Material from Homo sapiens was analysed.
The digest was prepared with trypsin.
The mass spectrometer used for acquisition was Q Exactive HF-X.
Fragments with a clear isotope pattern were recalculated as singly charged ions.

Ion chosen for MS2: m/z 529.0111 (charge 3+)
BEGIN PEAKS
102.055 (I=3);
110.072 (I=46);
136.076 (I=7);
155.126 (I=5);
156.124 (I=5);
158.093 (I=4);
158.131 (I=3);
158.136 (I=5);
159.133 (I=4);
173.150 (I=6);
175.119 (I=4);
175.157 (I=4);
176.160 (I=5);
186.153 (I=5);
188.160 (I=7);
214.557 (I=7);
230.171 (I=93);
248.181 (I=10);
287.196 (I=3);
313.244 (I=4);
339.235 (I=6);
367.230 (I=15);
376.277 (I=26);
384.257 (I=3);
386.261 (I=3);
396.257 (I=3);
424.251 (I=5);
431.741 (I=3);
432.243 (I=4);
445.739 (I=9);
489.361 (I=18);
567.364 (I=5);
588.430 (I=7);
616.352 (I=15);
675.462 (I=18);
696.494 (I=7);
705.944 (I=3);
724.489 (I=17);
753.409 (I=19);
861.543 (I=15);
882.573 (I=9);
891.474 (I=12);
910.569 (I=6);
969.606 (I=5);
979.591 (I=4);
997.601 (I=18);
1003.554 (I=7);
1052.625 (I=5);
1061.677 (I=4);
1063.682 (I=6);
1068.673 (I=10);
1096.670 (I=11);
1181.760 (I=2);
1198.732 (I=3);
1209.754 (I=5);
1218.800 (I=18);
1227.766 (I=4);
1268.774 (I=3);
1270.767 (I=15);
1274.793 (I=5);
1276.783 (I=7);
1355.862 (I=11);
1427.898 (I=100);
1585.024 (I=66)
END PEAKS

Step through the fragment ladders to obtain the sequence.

Neutral mass 1584.011 Da (precursor m/z 529.0111, 3+).

In the y series, reading runs from the C-terminus and begins at water plus a proton (19.018):
y1 376.277: +357.259 = K(+229.16)
y2 489.361: +113.084 = L/I
y3 588.430: +99.069 = V
y4 675.462: +87.032 = S
y5 861.543: +186.081 = W
y6 1218.800: +357.257 = K(+229.16)
From the final y ion to the full peptide (MH+): 366.22 = H with the terminal +229.16

We read the b series from the N-terminus, starting from a proton (1.007):
b1 367.230: +366.223 = H with the terminal +229.16
b2 724.489: +357.259 = K(+229.16)
b3 910.569: +186.080 = W
b4 997.601: +87.032 = S
b5 1096.670: +99.069 = V
b6 1209.754: +113.084 = L/I
How far from the last b ion to MH+ minus water? 357.25 = K(+229.16)

Peptide matched to the spectrum: [+229.1629]-HK[+229.1629]WSVLK[+229.1629], computed mass 1584.012 Da. Telling L from I takes more than these masses.

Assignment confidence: firm
Labelled peaks:
m/z 230.17: whole tag
m/z 1585.02: p
m/z 110.07: imm(H)
m/z 376.28: y1
m/z 1218.80: y6
m/z 675.46: y4
m/z 489.36: y2
m/z 997.60: b4
m/z 724.49: b2
m/z 861.54: y5
m/z 367.23: b1
m/z 1096.67: b5
m/z 1068.67: a5
m/z 882.57: a3
m/z 588.43: y3
m/z 696.49: a2
m/z 339.24: a1
m/z 910.57: b3
m/z 1209.75: b6
m/z 969.61: a4
m/z 979.59: b4-H2O
m/z 1181.76: a6